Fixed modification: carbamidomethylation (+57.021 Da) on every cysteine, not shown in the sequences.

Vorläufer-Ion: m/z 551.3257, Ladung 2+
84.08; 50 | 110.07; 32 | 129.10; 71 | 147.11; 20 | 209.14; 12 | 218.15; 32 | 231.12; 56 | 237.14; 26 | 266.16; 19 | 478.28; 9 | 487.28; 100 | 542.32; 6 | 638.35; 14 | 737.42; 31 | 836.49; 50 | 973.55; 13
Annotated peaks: 147.11 (y1) | 218.15 (y2) | 638.35 (y5) | 737.42 (y6) | 836.49 (y7) | 973.55 (y8) | 487.28 (y8 2+) | 266.16 (b2) | 478.28 (b8 2+) | 129.10 (y1-H2O) | 542.32 (parent-H2O 2+) | 209.14 (internal HV-CO) | 237.14 (internal HV) | 84.08 (immonium K-NH3) | 110.07 (immonium H)
Match: KHVVYKEAK (99%)
Formula: C51H84N14O13; Error: +2.4 ppm; Explained intensity: 90%; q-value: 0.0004; Measured neutral mass: 1100.637 Da; Residues the ladder does not order: Y5-E7

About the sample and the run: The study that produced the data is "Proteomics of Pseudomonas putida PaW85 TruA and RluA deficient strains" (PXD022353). This one is from Pseudomonas putida KT2440. Sample conditions: strain: PaW85 (KT2440 isogenic); material: whole cells; genotype: truA deletion; medium: M9 glucose + casamino acids; time: mid-log phase. The protein sample was treated with trypsin for digestion. Which instrument? LTQ Orbitrap XL.